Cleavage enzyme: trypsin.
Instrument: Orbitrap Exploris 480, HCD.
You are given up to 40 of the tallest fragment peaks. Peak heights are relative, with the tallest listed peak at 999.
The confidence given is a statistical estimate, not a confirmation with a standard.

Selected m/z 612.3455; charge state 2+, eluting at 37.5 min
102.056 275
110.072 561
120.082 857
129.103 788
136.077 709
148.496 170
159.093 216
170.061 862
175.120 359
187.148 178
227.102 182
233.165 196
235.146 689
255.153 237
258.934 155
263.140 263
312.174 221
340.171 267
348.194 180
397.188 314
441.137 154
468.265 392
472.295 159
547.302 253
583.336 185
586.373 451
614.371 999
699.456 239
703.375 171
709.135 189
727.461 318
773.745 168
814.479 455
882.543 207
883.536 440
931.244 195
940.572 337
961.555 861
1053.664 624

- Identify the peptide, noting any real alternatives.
  VYFDIALLNR (firm, 99%)

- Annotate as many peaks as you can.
  120.082 -> imm(F), 136.077 -> imm(Y), 175.120 -> y1, 235.146 -> a2, 263.140 -> b2, 586.373 -> y5, 699.456 -> y6, 814.479 -> y7, 961.555 -> y8